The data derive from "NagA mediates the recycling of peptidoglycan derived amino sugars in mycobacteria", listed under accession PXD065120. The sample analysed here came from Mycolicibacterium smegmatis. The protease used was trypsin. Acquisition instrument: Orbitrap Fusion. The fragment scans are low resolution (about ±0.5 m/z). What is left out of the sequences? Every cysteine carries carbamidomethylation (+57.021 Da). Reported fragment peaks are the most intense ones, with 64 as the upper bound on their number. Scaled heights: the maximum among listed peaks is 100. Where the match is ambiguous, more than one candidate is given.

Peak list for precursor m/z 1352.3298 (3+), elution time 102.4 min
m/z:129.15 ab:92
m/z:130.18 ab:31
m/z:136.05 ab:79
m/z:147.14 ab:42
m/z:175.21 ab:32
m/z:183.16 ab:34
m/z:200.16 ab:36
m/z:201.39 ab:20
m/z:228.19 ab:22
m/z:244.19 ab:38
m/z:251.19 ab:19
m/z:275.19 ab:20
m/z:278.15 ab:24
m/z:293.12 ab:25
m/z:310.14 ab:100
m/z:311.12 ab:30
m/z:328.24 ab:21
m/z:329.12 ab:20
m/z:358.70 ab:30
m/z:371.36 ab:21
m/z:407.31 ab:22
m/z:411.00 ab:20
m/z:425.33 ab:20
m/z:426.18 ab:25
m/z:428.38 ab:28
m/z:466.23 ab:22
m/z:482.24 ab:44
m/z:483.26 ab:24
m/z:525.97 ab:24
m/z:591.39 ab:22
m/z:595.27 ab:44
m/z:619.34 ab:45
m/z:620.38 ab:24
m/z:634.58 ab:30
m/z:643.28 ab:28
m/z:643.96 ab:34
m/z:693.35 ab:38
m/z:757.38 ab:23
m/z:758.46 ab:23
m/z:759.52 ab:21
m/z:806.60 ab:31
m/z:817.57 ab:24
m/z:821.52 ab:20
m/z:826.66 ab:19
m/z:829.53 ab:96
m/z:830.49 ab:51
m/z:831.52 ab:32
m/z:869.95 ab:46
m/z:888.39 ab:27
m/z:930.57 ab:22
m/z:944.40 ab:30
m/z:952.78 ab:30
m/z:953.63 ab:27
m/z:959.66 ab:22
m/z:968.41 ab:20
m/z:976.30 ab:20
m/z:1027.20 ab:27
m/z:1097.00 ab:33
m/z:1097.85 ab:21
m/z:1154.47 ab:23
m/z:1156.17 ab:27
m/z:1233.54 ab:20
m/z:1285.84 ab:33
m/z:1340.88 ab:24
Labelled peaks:
y1 147.14
y2 310.14
y3 425.33
y4 482.24
y5 595.27
y6 758.46
y17^2 1027.20
b5 619.34
b6^2 358.70
b7 829.53
b11 1285.84
b11^2 643.28
b12^2 693.35
b14^2 806.60
b29^3 1154.47
y2-NH3 293.12
y3-H2O 407.31
a2 228.19
a5 591.39
b16^2 or b25-H2O^3 952.78
Y immonium 136.05
b5 iso1 620.38
b7 iso1 830.49
Peptide candidates: {"VRAEYPLPETEVINYEVVTDKPWSGFNYYLGDYK": 0.99}
Molecular formula: C190H272N42O57; Calculated mass: 4053.9677 Da; Precursor error: -0.0 ppm; Bond coverage: 13 of 33